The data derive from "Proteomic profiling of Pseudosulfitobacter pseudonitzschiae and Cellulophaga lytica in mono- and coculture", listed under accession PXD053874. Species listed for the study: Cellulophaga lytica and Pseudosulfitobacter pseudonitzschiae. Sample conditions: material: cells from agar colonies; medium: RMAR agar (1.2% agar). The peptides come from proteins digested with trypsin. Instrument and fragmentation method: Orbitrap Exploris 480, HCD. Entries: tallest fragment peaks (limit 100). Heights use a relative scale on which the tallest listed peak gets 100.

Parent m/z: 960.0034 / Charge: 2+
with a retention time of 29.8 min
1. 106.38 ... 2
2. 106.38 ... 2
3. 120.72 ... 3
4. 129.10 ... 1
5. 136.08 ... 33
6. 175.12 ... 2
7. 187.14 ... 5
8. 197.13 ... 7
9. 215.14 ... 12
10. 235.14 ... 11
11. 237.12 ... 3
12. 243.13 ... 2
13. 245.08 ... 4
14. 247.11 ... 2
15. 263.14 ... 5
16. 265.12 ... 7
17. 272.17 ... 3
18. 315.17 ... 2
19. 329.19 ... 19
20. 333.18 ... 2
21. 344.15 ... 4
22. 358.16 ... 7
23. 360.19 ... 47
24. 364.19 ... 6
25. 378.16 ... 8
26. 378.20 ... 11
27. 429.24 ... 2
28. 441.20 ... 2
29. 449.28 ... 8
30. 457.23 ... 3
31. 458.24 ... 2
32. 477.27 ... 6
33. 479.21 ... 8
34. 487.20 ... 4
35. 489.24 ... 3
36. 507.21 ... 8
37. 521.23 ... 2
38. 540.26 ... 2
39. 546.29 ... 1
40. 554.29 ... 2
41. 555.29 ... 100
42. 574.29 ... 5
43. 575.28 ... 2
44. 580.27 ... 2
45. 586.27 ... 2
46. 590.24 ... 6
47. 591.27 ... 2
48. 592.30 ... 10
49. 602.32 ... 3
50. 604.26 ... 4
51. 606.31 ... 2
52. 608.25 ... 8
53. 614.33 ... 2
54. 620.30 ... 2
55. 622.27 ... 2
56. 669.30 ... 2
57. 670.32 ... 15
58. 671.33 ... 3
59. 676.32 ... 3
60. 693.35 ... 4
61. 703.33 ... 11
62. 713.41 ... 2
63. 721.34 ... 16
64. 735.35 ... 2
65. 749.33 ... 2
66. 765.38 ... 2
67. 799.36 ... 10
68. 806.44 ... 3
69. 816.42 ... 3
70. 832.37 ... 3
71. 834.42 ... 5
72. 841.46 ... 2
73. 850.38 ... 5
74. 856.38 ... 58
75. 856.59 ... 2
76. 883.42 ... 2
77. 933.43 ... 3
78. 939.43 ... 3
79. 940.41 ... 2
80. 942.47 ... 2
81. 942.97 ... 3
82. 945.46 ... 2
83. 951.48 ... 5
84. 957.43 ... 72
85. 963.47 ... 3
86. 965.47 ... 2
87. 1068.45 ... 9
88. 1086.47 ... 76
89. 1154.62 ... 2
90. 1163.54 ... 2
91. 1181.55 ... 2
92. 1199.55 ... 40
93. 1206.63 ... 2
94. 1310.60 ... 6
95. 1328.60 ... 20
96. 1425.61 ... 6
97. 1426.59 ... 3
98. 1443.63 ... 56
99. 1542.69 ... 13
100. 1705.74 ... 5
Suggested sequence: KGAATNAVQIAEYLNNNK
Match probability: 0.90
Modifications: none
Bonds covered: 8 of 17
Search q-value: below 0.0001
Protein match: Aspartate-semialdehyde dehydrogenase (asd, F0RG43)
Organism: Cellulophaga lytica
Precursor neutral mass: 1917.992 Da
Order taken from the database: K1-T5, N6-A7, A11-E12, N15-K18
Ions assigned: [(489.24, "y4"), (602.32, "y5"), (765.38, "y6"), (965.47, "y8"), (1206.63, "y10"), (429.24, "b5"), (614.33, "b7"), (841.46, "b9"), (1154.62, "b12"), (129.10, "y1-H2O"), (951.48, "precursor-NH3++"), (136.08, "immonium Y")]